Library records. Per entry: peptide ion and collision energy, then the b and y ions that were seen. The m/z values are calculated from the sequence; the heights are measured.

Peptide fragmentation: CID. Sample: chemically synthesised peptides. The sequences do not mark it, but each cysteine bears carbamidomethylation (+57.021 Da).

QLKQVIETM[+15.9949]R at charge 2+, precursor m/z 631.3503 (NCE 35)
423.202 <500> (y(3)), 510.779 <749> (y(8) 2+), 552.245 <749> (y(4)), 567.321 <250> (y(9) 2+), 665.329 <749> (y(5))
764.397 <749> (y(6)), 892.456 <999> (y(7)), 1020.551 <250> (y(8))

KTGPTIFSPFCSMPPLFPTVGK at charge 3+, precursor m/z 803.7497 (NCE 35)
429.758 <20> (y(8) 2+), 478.284 <619> (y(9) 2+), 501.303 <40> (y(5)), 543.804 <20> (y(10) 2+), 598.356 <50> (b(6))
618.808 <30> (b(11) 2+), 648.372 <50> (y(6)), 662.324 <50> (b(12) 2+), 667.336 <20> (y(12) 2+), 727.844 <230> (b(13) 2+)
745.424 <50> (b(7)), 761.456 <30> (y(7)), 776.370 <50> (b(14) 2+), 789.396 <30> (y(14) 2+), 832.456 <50> (b(8))
858.508 <80> (y(8)), 906.447 <30> (y(16) 2+), 955.561 <999> (y(9)), 962.989 <10> (y(17) 2+), 1076.578 <20> (b(10))
1086.602 <30> (y(10)), 1103.557 <50> (b(20) 2+), 1173.634 <30> (y(11)), 1323.640 <10> (b(12)), 1454.681 <180> (b(13))

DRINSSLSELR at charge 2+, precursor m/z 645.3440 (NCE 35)
272.135 <20> (b(2)), 288.203 <290> (y(2)), 504.278 <30> (y(4)), 587.831 <999> (y(10) 2+), 617.362 <30> (y(5))
704.394 <30> (y(6)), 786.410 <40> (b(7)), 791.426 <40> (y(7)), 873.442 <30> (b(8)), 905.469 <80> (y(8))
1002.485 <370> (b(9)), 1018.553 <80> (y(9)), 1115.569 <60> (b(10))

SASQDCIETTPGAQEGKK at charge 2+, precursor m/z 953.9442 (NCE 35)
332.229 <30> (y(3)), 461.272 <50> (y(4)), 489.194 <30> (b(5)), 589.330 <60> (y(5)), 649.225 <20> (b(6))
660.367 <40> (y(6)), 709.851 <100> (y(13) 2+), 717.389 <50> (y(7)), 762.309 <40> (b(7)), 767.364 <60> (y(14) 2+)
814.442 <999> (y(8)), 831.394 <60> (y(15) 2+), 874.910 <280> (y(16) 2+), 891.351 <70> (b(8)), 910.428 <120> (y(17) 2+)
915.489 <220> (y(9)), 992.399 <40> (b(9)), 1016.537 <300> (y(10)), 1093.447 <70> (b(10)), 1145.580 <290> (y(11))
1258.664 <80> (y(12)), 1318.558 <20> (b(13)), 1418.694 <90> (y(13)), 1533.721 <20> (y(14)), 1575.659 <10> (b(15))

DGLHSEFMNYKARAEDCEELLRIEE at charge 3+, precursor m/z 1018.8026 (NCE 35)
423.199 <89> (b(4)), 459.195 <11> (b(8) 2+), 510.231 <55> (b(5)), 516.216 <22> (b(9) 2+), 546.288 <44> (y(4))
639.273 <44> (b(6)), 659.372 <33> (y(5)), 697.314 <11> (b(12) 2+), 717.824 <22> (y(11) 2+), 772.456 <133> (y(6))
775.364 <100> (b(13) 2+), 786.342 <55> (b(7)), 810.883 <33> (b(14) 2+), 831.394 <144> (y(13) 2+), 866.912 <144> (y(14) 2+)
875.404 <366> (b(15) 2+), 901.499 <144> (y(7)), 917.382 <322> (b(8)), 930.960 <55> (y(15) 2+), 932.918 <266> (b(16) 2+)
1030.542 <11> (y(8)), 1031.425 <33> (b(9)), 1069.513 <155> (y(17) 2+), 1077.454 <55> (b(18) 2+), 1135.033 <155> (y(18) 2+)
1141.976 <89> (b(19) 2+), 1190.572 <522> (y(9)), 1194.488 <55> (b(10)), 1198.518 <33> (b(20) 2+), 1208.567 <433> (y(19) 2+)
1255.060 <22> (b(21) 2+), 1305.599 <100> (y(10)), 1316.604 <999> (y(21) 2+), 1322.583 <22> (b(11)), 1333.110 <22> (b(22) 2+)
1385.134 <144> (y(22) 2+), 1389.652 <22> (b(23) 2+), 1434.642 <11> (y(11)), 1505.679 <55> (y(12)), 1661.780 <11> (y(13))

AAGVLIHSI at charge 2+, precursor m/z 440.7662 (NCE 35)
132.102 <20> (y(1)), 143.081 <100> (b(2)), 200.103 <90> (b(3)), 219.134 <50> (y(2)), 299.171 <490> (b(4))
341.218 <40> (y(6) 2+), 356.193 <210> (y(3)), 369.729 <90> (y(7) 2+), 375.219 <699> (b(8) 2+), 405.248 <60> (y(8) 2+)
412.255 <529> (b(5)), 469.277 <480> (y(4)), 525.340 <140> (b(6)), 582.361 <999> (y(5)), 662.398 <70> (b(7))
681.429 <60> (y(6)), 738.451 <470> (y(7)), 749.430 <130> (b(8)), 809.488 <20> (y(8))

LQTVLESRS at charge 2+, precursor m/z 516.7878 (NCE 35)
242.150 <410> (b(2)), 262.151 <40> (y(2)), 296.158 <10> (y(5) 2+), 343.198 <130> (b(3)), 349.183 <160> (y(3))
396.217 <30> (y(7) 2+), 442.266 <150> (b(4)), 460.246 <90> (y(8) 2+), 464.267 <859> (b(8) 2+), 478.226 <230> (y(4))
555.350 <50> (b(5)), 591.310 <480> (y(5)), 684.393 <50> (b(6)), 690.378 <230> (y(6)), 771.425 <20> (b(7))
791.426 <999> (y(7))

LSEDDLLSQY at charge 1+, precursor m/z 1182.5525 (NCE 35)
397.172 <20> (y(3)), 445.193 <40> (b(4)), 510.256 <60> (y(4)), 560.220 <130> (b(5)), 623.340 <60> (y(5))
673.304 <350> (b(6)), 738.367 <30> (y(6)), 786.388 <669> (b(7)), 853.394 <90> (y(7)), 873.420 <250> (b(8))
982.436 <50> (y(8)), 1001.479 <999> (b(9))

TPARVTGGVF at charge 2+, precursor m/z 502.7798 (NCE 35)
166.086 <210> (y(1)), 199.108 <20> (b(2)), 265.155 <50> (y(2)), 270.145 <20> (b(3)), 322.176 <20> (y(3))
370.706 <60> (b(8) 2+), 379.198 <60> (y(4)), 420.240 <999> (b(9) 2+), 426.246 <50> (b(4)), 452.256 <140> (y(9) 2+)
480.245 <80> (y(5)), 525.314 <110> (b(5)), 579.314 <20> (y(6)), 626.362 <190> (b(6)), 683.383 <70> (b(7))
735.415 <30> (y(7)), 740.405 <220> (b(8)), 806.452 <60> (y(8)), 839.473 <649> (b(9))

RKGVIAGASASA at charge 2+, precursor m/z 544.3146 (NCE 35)
177.087 <120> (y(2)), 248.124 <30> (y(3)), 285.203 <70> (b(2)), 313.211 <40> (b(6) 2+), 335.156 <70> (y(4))
341.722 <50> (b(7) 2+), 342.225 <30> (b(3)), 377.240 <70> (b(8) 2+), 406.193 <30> (y(5)), 420.756 <270> (b(9) 2+)
441.293 <220> (b(4)), 456.275 <769> (b(10) 2+), 463.215 <90> (y(6)), 466.264 <50> (y(11) 2+), 499.791 <999> (b(11) 2+)
534.252 <280> (y(7)), 554.377 <280> (b(5)), 625.414 <380> (b(6)), 647.336 <60> (y(8)), 682.436 <130> (b(7))
753.473 <549> (b(8)), 803.426 <20> (y(10)), 840.505 <230> (b(9)), 911.542 <280> (b(10)), 931.521 <100> (y(11))

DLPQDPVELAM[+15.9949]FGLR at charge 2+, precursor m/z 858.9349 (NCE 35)
492.293 <10> (y(4)), 569.257 <10> (b(5)), 639.328 <20> (y(5)), 710.365 <40> (y(6)), 744.879 <999> (y(13) 2+)
765.378 <10> (b(7)), 801.421 <20> (y(14) 2+), 823.449 <30> (y(7)), 894.420 <10> (b(8)), 952.492 <30> (y(8))
1007.504 <20> (b(9)), 1078.542 <10> (b(10)), 1148.613 <140> (y(10)), 1263.640 <40> (y(11))

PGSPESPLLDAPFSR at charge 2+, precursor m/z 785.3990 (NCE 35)
242.114 <50> (b(3)), 262.151 <20> (y(2)), 339.166 <20> (b(4)), 409.219 <30> (y(3)), 468.209 <110> (b(5))
506.272 <330> (y(4)), 508.282 <60> (y(9) 2+), 551.798 <110> (y(10) 2+), 555.241 <140> (b(6)), 577.309 <999> (y(5))
616.320 <20> (y(11) 2+), 652.294 <50> (b(7)), 664.846 <729> (y(12) 2+), 692.336 <559> (y(6)), 708.362 <240> (y(13) 2+)
736.873 <50> (y(14) 2+), 765.378 <70> (b(8)), 805.420 <170> (y(7)), 878.462 <140> (b(9)), 918.504 <60> (y(8))
993.489 <599> (b(10)), 1015.557 <939> (y(9)), 1064.526 <100> (b(11)), 1102.589 <569> (y(10)), 1231.632 <60> (y(11))
1308.647 <20> (b(13)), 1328.684 <280> (y(12)), 1395.679 <30> (b(14)), 1415.717 <30> (y(13)), 1472.738 <20> (y(14))

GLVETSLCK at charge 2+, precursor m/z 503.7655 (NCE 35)
147.113 <20> (y(1)), 171.113 <140> (b(2)), 270.181 <240> (b(3)), 307.143 <170> (y(2)), 399.224 <180> (b(4))
418.713 <999> (y(7) 2+), 420.228 <130> (y(3)), 475.255 <40> (y(8) 2+), 587.304 <50> (b(6)), 608.307 <569> (y(5))
700.388 <60> (b(7)), 737.350 <949> (y(6)), 836.418 <529> (y(7)), 860.418 <120> (b(8))

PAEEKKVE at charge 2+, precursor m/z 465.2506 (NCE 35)
148.060 <130> (y(1)), 169.097 <250> (b(2)), 247.129 <150> (y(2)), 252.163 <20> (y(4) 2+), 298.140 <120> (b(3))
316.684 <20> (y(5) 2+), 342.190 <150> (b(6) 2+), 375.224 <220> (y(3)), 381.206 <160> (y(6) 2+), 391.724 <999> (b(7) 2+)
416.724 <569> (y(7) 2+), 427.182 <250> (b(4)), 503.319 <240> (y(4)), 555.277 <110> (b(5)), 632.361 <240> (y(5))
683.372 <230> (b(6)), 761.404 <470> (y(6)), 782.441 <110> (b(7)), 832.441 <180> (y(7))